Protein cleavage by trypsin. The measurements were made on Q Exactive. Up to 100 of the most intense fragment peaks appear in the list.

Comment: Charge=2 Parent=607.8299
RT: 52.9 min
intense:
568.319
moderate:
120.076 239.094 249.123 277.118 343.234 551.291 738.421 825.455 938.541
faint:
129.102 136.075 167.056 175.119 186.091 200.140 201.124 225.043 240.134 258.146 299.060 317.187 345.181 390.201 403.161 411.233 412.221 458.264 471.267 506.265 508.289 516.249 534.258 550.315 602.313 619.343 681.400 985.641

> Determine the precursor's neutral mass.
Take the m/z, subtract 1.00728, multiply what remains by 2, and you get 1213.645 Da.

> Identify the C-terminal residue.
Arginine (R).

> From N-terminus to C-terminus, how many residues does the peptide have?
A total of 11 residues.

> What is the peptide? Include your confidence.
FELSGIPPAQR
Est. probability: 0.99
Also possible: nothing close

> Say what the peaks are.
y1 175.12, internal LS 201.12, internal LSG-H2O 240.13, a2 249.12, internal LSG 258.15, b2 277.12, b3 390.20, y4 471.27, b5-H2O 516.25, b5 534.26, y5-NH3 551.29, y5 568.32, y6 681.40, y7 738.42, y8 825.46, y9 938.54

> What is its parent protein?
Endoplasmic reticulum chaperone BIP (BIP, P12794), residues 105 to 115; the same sequence is also encoded elsewhere (other genes: 2).

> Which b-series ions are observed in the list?
b2, b3 and b5.